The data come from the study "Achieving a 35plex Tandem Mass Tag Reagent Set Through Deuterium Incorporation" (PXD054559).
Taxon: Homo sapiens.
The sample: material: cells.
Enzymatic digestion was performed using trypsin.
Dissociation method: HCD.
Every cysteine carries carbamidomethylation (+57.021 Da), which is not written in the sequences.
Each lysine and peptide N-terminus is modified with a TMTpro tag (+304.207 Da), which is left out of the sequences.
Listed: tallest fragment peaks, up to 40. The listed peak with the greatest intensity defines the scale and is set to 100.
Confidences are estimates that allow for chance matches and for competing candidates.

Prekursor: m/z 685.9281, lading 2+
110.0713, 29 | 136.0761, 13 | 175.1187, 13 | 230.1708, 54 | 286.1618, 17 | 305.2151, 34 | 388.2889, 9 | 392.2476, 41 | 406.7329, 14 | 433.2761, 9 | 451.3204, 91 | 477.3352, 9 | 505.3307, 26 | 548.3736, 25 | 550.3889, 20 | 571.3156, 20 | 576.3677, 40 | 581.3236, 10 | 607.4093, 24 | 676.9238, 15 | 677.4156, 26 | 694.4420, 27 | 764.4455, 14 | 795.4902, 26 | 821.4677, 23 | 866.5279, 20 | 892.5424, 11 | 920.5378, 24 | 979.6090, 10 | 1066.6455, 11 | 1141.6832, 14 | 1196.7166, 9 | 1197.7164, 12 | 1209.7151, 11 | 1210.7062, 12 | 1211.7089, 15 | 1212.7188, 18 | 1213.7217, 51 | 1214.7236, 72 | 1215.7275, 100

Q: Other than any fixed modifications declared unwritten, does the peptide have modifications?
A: Nope.

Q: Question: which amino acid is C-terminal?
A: Lysine, K.

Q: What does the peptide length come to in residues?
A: Residues: 8.

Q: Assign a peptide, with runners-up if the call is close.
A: SLATSGVK
Est. probability: 0.99

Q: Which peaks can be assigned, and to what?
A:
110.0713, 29 none | 136.0761, 13 none | 175.1187, 13 none | 230.1708, 54 none | 286.1618, 17 none | 305.2151, 34 intact tag | 388.2889, 9 none | 392.2476, 41 b1 | 406.7329, 14 none | 433.2761, 9 none | 451.3204, 91 y1 | 477.3352, 9 a2 | 505.3307, 26 b2 | 548.3736, 25 a3 | 550.3889, 20 y2 | 571.3156, 20 none | 576.3677, 40 b3 | 581.3236, 10 none | 607.4093, 24 y3 | 676.9238, 15 parent-18^2 | 677.4156, 26 b4 | 694.4420, 27 y4 | 764.4455, 14 b5 | 795.4902, 26 y5 | 821.4677, 23 b6 | 866.5279, 20 y6 | 892.5424, 11 a7 | 920.5378, 24 b7 | 979.6090, 10 y7 | 1066.6455, 11 none | 1141.6832, 14 none | 1196.7166, 9 none | 1197.7164, 12 none | 1209.7151, 11 none | 1210.7062, 12 none | 1211.7089, 15 none | 1212.7188, 18 none | 1213.7217, 51 none | 1214.7236, 72 none | 1215.7275, 100 none

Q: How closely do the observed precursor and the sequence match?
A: The calculated m/z is 685.9286, so the error is -0.7 ppm.

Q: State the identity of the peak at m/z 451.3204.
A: The peak at m/z 451.3204 is the ion y1, which here means the last residue (K), charge 1+.